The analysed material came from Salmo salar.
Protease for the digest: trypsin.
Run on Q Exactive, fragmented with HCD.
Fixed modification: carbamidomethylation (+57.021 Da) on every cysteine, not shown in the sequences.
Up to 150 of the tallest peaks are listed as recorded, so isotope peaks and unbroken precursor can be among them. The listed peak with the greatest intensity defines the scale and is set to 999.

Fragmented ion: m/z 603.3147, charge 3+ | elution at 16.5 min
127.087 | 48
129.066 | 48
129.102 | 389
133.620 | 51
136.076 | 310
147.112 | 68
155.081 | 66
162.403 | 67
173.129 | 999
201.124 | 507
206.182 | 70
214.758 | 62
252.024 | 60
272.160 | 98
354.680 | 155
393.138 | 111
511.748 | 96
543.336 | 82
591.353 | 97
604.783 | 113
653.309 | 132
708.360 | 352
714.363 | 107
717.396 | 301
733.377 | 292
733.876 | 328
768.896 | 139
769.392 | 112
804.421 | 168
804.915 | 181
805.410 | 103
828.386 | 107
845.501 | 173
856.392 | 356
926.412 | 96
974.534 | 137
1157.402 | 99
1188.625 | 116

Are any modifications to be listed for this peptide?
No, none.

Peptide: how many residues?
The peptide has 17 residues.

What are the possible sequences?
* SLAAGGYDVEKNNSRVK, 99%

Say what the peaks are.
129.066,int AG
129.102,y1-H2O
136.076,Y immonium
147.112,y1
173.129,a2
201.124,b2
272.160,b3
393.138,int GGYD
717.396,y6
733.377,y13++
733.876,y13++ M+1
768.896,y14++
769.392,y14++ M+1
804.421,y15++
804.915,y15++ M+1
805.410,y15++ M+2
845.501,y7
974.534,y8
1188.625,y10

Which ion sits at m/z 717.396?
The signal at m/z 717.396 corresponds to y6, namely the last 6 residues (NNSRVK), charge 1+.

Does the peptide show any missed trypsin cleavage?
2 in total, after K11 and R15.